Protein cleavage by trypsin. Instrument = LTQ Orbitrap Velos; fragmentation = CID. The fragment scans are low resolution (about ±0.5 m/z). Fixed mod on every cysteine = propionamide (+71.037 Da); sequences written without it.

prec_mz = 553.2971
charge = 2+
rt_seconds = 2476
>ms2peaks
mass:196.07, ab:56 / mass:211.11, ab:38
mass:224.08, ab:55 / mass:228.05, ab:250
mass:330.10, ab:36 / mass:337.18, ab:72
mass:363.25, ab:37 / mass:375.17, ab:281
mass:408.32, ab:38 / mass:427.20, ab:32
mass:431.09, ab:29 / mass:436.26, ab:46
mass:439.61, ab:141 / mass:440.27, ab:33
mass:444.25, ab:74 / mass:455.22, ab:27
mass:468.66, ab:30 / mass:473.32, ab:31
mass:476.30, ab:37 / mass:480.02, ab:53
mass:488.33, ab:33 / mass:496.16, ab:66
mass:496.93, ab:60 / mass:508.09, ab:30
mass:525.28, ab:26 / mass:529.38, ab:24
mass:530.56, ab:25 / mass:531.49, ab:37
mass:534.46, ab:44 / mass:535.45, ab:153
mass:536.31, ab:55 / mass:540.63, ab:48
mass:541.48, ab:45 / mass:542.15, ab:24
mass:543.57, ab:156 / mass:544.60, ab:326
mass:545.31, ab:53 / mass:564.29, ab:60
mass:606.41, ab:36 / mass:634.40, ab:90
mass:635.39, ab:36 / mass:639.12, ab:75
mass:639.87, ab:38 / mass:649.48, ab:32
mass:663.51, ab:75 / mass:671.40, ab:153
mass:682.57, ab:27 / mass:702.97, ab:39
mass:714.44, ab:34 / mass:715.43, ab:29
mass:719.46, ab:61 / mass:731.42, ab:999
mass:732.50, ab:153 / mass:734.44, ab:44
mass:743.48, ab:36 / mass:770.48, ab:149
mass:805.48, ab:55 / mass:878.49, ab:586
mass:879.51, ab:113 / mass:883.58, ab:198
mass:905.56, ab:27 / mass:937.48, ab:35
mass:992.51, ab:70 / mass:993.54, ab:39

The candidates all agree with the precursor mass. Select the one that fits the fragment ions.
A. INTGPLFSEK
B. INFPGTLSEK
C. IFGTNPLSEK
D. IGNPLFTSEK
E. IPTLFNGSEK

B, that is, INFPGTLSEK. The number of matched b and y ions is 7 for A, 12 for B, 5 for C, 5 for D and 6 for E.

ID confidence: 99%
Peaks accounted for: 211.11 b2-NH3, 228.05 b2, 363.25 y3, 375.17 b3, 439.61 y8 2+, 444.25 a4, 455.22 b4-NH3, 476.30 y4, 529.38 b5, 544.60 precursor-H2O 2+, 634.40 y6, 635.39 y6 iso1, 714.44 y7-NH3, 731.42 y7, 732.50 y7 iso1, 743.48 b7, 878.49 y8, 879.51 y8 iso1, 992.51 y9, 993.54 y9 iso1